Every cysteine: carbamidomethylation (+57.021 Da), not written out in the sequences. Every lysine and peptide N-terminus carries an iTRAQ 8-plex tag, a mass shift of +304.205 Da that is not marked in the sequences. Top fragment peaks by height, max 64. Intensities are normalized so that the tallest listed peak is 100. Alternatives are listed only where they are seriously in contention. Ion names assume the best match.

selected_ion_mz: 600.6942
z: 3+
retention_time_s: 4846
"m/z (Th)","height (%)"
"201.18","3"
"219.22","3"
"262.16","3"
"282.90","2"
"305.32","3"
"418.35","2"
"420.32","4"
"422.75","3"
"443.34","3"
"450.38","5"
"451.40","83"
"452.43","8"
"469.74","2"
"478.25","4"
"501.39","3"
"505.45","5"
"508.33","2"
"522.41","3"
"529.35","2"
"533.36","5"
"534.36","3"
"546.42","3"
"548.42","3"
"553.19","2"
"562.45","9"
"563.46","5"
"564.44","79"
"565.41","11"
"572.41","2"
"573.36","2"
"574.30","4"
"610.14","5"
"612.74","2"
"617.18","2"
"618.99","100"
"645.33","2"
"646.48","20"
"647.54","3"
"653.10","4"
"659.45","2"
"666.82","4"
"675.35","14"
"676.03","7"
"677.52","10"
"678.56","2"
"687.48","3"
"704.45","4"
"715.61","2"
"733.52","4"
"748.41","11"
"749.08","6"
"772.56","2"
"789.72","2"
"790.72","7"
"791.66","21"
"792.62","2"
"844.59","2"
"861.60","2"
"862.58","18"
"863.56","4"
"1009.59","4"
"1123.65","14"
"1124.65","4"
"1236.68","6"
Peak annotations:
451.40 → y1
564.44 → y2
677.52 → y3
791.66 → y4
420.32 → b1
533.36 → b2
646.48 → b3
733.52 → b4
862.58 → b5
1009.59 → b6
1123.65 → b7
562.45 → b7^2
1236.68 → b8
618.99 → b8^2
675.35 → b9^2
546.42 → y2-18
422.75 → b5-18^2
452.43 → y1 iso1
565.41 → y2 iso1
647.54 → b3 iso1
678.56 → y3 iso1
792.62 → y4 iso1
863.56 → b5 iso1
1124.65 → b7 iso1
Putative IDs:
* DLLSEFNLLK, confident
Modified residues: only the fixed ones; Monoisotopic mass: 1799.0654 Da; Mass error: -2.6 ppm; Intensity explained: 77%; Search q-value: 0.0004; Protein: Proto-oncogene tyrosine-protein kinase receptor Ret (Ret, G3V9H8); Observed mass: 1799.061 Da; Stretches of unproven order: none

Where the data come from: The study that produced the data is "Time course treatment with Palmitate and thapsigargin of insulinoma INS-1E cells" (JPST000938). Sample organism: Rattus rattus. The sample: material: INS-1E insulinoma cells; strain: INS-1E. The peptides come from proteins digested with trypsin. Instrument used: LTQ Orbitrap Velos. Fragmentation used: CID. Fragment tolerance: 0.5 m/z.